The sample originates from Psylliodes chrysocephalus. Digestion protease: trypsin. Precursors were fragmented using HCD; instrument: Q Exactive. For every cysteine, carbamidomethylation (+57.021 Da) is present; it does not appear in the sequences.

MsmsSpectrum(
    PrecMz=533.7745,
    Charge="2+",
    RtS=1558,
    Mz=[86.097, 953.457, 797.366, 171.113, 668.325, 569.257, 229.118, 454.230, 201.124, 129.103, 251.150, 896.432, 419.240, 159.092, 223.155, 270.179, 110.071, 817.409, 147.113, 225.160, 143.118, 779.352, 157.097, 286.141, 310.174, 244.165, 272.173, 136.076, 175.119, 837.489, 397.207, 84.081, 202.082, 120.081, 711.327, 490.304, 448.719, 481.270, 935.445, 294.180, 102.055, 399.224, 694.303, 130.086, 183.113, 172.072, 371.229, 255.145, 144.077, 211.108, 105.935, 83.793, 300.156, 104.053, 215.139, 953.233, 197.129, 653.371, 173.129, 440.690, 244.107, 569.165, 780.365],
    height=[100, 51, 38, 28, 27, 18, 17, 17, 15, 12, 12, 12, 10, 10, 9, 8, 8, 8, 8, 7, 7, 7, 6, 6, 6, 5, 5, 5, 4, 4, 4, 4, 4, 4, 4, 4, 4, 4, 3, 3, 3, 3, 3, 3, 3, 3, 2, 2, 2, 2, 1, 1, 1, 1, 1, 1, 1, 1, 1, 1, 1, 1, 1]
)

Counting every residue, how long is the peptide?
It has 10 residues.

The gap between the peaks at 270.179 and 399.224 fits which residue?
The gap amounts to 129.045; the matching residue is glutamate (E) at residue mass 129.043.

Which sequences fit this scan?
IGVEVDGSYK, 99%

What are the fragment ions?
147.113 -> y1 | 310.174 -> y2 | 397.207 -> y3 | 454.230 -> y4 | 569.257 -> y5 | 668.325 -> y6 | 797.366 -> y7 | 896.432 -> y8 | 448.719 -> y8^2 | 953.457 -> y9 | 171.113 -> b2 | 270.179 -> b3 | 399.224 -> b4 | 129.103 -> y1-18 | 130.086 -> y1-17 | 779.352 -> y7-18 | 935.445 -> y9-18 | 143.118 -> a2 | 371.229 -> a4 | 157.097 -> internal GV | 201.124 -> internal VE-28 | 211.108 -> internal VE-18 | 229.118 -> internal VE | 286.141 -> internal GVE | 84.081 -> immonium K-17 | 86.097 -> immonium L/I | 102.055 -> immonium E | 136.076 -> immonium Y